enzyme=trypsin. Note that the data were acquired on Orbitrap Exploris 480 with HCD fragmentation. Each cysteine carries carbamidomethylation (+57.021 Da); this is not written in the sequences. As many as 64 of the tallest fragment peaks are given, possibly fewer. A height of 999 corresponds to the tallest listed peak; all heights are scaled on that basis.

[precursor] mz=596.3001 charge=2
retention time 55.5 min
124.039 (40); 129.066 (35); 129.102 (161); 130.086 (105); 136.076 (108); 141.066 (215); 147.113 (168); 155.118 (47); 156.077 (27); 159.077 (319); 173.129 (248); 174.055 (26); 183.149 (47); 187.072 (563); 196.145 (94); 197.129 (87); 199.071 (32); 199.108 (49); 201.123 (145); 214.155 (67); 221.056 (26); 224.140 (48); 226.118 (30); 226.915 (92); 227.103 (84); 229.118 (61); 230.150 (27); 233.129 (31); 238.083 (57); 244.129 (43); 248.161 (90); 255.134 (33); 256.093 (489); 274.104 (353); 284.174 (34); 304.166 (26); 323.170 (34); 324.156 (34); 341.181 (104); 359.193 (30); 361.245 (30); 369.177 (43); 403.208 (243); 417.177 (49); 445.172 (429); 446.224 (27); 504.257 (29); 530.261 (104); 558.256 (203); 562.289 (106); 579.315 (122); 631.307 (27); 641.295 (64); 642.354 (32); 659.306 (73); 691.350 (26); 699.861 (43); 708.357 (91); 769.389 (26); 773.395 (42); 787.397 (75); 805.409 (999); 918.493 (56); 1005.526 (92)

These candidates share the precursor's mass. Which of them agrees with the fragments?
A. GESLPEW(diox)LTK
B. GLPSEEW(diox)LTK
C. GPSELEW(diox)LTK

A: GESLPEW(diox)LTK. Count of matched b and y ions: 11 for A, 5 for B and 5 for C.

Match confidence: 90%
Ion assignments: 129.102 is y1-H2O, 130.086 is y1-NH3, 147.113 is y1, 159.077 is a2, 173.129 is internal SL-CO, 187.072 is b2, 199.108 is internal PE-CO, 201.123 is internal SL, 227.103 is internal PE, 230.150 is y2-H2O, 248.161 is y2, 256.093 is b3-H2O, 274.104 is b3, 361.245 is y3, 369.177 is b4-H2O, 403.208 is y6++, 445.172 is internal PEW(diox), 558.256 is internal LPEW(diox), 562.289 is y4-NH3, 579.315 is y4, 659.306 is internal PEW(diox)LT, 708.357 is y5, 787.397 is y6-H2O, 805.409 is y6, 918.493 is y7, 1005.526 is y8